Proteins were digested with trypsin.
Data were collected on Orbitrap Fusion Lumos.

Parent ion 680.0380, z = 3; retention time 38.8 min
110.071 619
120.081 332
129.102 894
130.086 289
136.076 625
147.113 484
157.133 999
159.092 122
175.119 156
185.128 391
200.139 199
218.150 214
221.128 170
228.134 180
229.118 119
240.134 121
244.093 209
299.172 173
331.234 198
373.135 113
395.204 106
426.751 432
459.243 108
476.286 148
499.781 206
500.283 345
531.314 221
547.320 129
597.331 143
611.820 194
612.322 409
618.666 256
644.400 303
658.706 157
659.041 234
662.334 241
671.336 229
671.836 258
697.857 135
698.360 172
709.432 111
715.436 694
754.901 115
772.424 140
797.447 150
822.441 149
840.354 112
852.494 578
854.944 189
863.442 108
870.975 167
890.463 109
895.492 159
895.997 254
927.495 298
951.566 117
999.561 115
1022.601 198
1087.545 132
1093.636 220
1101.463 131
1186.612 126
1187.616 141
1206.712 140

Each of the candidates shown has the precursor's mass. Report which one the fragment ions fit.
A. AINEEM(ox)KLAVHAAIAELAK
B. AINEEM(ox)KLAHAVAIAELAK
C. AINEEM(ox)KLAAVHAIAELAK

It is C, AINEEM(ox)KLAAVHAIAELAK. Totals of matched b and y ions: 15 for A, 15 for B and 21 for C.

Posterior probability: 99%
Assigned peaks:
imm H 110.071
y1-H2O 129.102
y1-NH3 130.086
y1 147.113
a2 157.133
b2 185.128
y2-H2O 200.139
y2 218.150
internal IN 228.134
internal NE 244.093
b3 299.172
y3 331.234
internal NEE 373.135
y8^2+ 426.751
y9^2+ 476.286
y5 531.314
y11^2+ 547.320
y17^3+ 618.666
y6 644.400
prec-CH4SO^3+ 658.706
prec-CH4SO^3+ isotope 659.041
b12^2+ 662.334
b13^2+ 697.857
b13^2+ isotope 698.360
y7 715.436
y8 852.494
y17-CH4SO^2+ 895.492
y17-CH4SO^2+ isotope 895.997
y17^2+ 927.495
y9 951.566
y10 1022.601
b10 1087.545
y11 1093.636
b11 1186.612
b11 isotope 1187.616
y12 1206.712